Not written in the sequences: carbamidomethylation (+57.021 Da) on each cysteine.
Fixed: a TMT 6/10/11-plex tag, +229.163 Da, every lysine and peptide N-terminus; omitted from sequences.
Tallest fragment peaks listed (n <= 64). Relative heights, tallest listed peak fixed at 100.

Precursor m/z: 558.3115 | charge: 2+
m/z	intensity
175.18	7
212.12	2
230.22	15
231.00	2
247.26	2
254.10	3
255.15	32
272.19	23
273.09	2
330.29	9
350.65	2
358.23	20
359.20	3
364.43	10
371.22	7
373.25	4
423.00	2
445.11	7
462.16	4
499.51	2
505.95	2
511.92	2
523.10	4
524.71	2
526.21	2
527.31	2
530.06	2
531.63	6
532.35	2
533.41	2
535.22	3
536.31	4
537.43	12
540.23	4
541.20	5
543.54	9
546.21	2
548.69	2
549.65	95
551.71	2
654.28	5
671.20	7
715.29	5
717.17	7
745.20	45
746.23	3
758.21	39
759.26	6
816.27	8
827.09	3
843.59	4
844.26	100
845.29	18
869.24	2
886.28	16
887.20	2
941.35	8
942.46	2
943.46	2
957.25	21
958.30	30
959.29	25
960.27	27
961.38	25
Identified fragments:
ion	m/z
y2	272.19
y3	371.22
y5	671.20
y6	758.21
b1	358.23
b2	445.11
b4	745.20
b5	844.26
b6	941.35
y2-H2O	254.10
y4-NH3	540.23
y5-NH3	654.28
b3-H2O	541.20
a5	816.27
prec-H2O++	549.65
b1 iso1	359.20
b4 iso1	746.23
y6 iso1	759.26
b5 iso1	845.29
b6 iso1	942.46
Possible sequences: {"QSNWVPR": 0.95}
Mods: only the fixed ones | Chemical formula: C47[13C]4H79N14[15N]O13 | Precursor mass error: -0.2 ppm | Matched intensity: 56% | Cleavages seen: 5 of 6 | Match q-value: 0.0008 | From protein: Eukaryotic translation initiation factor 4 gamma 1 (Eif4g1, Q6NZJ6) | Neutral mass: 1114.608 Da

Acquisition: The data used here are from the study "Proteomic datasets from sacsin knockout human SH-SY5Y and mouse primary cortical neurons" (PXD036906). This one is from Mus musculus. Protease for the digest: trypsin. The spectra were recorded with CID fragmentation. Fragment masses are of low resolution, good to about 0.5 m/z.